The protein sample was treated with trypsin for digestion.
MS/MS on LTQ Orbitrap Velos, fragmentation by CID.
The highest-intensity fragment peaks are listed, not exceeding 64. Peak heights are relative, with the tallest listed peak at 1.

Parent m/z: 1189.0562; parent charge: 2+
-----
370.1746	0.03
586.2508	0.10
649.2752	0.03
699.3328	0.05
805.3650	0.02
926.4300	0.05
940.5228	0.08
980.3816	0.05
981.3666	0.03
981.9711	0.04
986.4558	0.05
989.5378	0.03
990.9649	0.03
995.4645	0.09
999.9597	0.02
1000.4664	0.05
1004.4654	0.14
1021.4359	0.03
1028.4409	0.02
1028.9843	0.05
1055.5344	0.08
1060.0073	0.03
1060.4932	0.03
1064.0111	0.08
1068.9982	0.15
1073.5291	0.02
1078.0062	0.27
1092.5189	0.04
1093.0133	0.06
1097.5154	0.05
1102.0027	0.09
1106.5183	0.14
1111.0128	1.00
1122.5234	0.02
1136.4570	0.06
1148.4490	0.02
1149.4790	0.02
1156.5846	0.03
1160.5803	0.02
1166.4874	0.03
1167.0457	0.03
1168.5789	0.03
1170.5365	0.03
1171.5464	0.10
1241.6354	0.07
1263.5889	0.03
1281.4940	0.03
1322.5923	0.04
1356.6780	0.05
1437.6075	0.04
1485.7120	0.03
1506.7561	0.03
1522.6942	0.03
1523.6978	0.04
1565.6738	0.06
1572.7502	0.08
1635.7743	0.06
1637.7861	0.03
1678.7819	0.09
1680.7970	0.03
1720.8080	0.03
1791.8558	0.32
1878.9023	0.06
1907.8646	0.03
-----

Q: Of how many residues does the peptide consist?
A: 22 residues long.

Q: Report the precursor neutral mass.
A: Using (m/z − 1.00728) × 2, the mass is 2376.098 Da.

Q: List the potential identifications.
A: GVPSESTFSQ[Deamidated]DSVDKLLSEFGF
Conf.: 99%

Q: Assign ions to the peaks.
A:
- 1111.01: y20^2
- 1791.86: b17
- 1078.01: b20^2
- 1069.00: b20-H2O^2
- 1106.52: b21^2
- 1004.47: b19^2
- 586.25: y5
- 995.46: b19-H2O^2
- 1678.78: b16
- 1102.00: y20-H2O^2
- 1572.75: y14
- 1055.53: y9
- 940.52: y8
- 1241.64: y11
- 1136.46: b11
- 1565.67: b15
- 1878.90: b18
- 1097.52: b21-H2O^2
- 1356.68: y12
- 699.33: y6
- 1437.61: b14
- 1322.59: b13
- 1907.86: y17
- 1485.71: y13
- 1021.44: b10
- 370.17: y3
- 805.37: b8